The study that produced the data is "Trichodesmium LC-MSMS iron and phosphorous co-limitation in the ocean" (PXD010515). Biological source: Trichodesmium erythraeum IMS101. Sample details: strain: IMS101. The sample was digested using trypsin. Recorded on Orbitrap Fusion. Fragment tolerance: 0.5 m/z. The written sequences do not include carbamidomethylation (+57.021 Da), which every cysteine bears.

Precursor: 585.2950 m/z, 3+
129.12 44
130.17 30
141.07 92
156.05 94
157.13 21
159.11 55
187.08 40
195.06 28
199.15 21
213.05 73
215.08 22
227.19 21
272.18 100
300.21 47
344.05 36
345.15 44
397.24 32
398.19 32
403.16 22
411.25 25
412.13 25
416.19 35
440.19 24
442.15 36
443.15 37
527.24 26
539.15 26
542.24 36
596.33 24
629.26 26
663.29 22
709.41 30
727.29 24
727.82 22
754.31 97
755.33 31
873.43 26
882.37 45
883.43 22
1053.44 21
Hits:
#1 LWESWGIKPDVVMGH (99%)
Mods: none | Formula: C82H120N20O21S | Monoisotopic mass: 1752.8658 Da | Error: -1.5 ppm | Bonds covered: 10 of 14 | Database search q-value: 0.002 | Termini: one end was not made by the enzyme | Order not fixed by the main ion series: L1-W2, S4-W5, G6-I7, P9-D10
Peak labels: 156.05 y1, 213.05 y2, 344.05 y3, 443.15 y4, 542.24 y5, 754.31 y7, 882.37 y8, 442.15 y8 2+, 527.24 y10 2+, 663.29 y12 2+, 727.82 y13 2+, 300.21 b2, 215.08 b3 2+, 195.06 y2-H2O, 411.25 b3-H2O, 272.18 a2, 159.11 immonium W, 755.33 y7 13C, 883.43 y8 13C